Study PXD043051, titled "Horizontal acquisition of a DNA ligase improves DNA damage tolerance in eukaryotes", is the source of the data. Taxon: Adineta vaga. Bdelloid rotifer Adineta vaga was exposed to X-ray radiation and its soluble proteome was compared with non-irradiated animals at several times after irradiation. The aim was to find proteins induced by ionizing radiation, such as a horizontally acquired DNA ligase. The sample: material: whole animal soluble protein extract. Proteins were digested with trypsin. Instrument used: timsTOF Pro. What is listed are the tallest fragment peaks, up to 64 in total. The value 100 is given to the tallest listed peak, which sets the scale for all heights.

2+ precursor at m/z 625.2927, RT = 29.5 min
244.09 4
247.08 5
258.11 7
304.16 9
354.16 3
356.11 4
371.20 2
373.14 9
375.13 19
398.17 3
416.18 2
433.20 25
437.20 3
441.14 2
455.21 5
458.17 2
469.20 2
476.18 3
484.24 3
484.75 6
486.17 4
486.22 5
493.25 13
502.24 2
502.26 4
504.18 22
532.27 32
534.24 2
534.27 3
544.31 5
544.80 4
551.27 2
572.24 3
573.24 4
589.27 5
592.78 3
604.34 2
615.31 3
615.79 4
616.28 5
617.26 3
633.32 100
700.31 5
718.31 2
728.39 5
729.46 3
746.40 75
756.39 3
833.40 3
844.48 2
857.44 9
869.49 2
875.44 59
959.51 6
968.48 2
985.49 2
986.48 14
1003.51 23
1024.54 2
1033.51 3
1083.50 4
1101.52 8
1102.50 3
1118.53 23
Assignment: MDQELTVEER (confidence 99%)
Formula: C50H84N14O21S
Calculated monoisotopic mass: 1248.5656 Da
Error: +4.2 ppm
Matched intensity: 83%
Residues whose order the peaks leave open: E9-R10
Fragment matches: 304.16 = y2, 433.20 = y3, 532.27 = y4, 633.32 = y5, 746.40 = y6, 875.44 = y7, 1003.51 = y8, 502.26 = y8++, 1118.53 = y9, 247.08 = b2, 375.13 = b3, 504.18 = b4, 617.26 = b5, 718.31 = b6, 416.18 = y3-NH3, 615.31 = y5-H2O, 728.39 = y6-H2O, 857.44 = y7-H2O, 985.49 = y8-H2O, 986.48 = y8-NH3, 493.25 = y8-H2O++, 1101.52 = y9-NH3, 486.17 = b4-H2O, 476.18 = a4, 589.27 = a5, 616.28 = parent-H2O++, 244.09 = DQ internal, 258.11 = QE internal, 371.20 = QEL internal, 373.14 = DQE internal, 486.22 = DQEL internal